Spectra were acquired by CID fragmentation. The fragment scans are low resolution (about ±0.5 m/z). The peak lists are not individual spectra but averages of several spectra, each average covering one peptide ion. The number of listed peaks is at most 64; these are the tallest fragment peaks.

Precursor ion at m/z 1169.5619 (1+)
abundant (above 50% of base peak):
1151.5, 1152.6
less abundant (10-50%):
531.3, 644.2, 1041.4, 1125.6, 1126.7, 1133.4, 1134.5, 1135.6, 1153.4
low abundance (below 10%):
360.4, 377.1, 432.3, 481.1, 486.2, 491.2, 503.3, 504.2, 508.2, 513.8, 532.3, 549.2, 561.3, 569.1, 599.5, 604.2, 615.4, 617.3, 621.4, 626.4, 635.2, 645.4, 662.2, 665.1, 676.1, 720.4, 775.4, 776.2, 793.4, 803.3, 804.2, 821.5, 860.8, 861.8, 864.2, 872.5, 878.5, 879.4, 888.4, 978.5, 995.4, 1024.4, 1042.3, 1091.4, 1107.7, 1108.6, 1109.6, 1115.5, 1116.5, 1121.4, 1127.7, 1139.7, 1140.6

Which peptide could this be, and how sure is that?
GAYGTVIMDSR [99%]

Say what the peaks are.
878.5  y8
1041.4  y9
531.3  b6-H2O
644.2  b7-H2O
775.4  b8-H2O
1151.5  precursor-H2O
532.3  b6-H2O isotope
879.4  y8 isotope
1042.3  y9 isotope

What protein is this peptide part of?
Glutamine--fructose-6-phosphate aminotransferase [isomerizing] (glmS, P17169), residues 155 to 165.

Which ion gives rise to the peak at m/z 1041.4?
The peak at m/z 1041.4 is y9: the last 9 residues (YGTVIMDSR), charge 1+.

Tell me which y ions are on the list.
y8 and y9.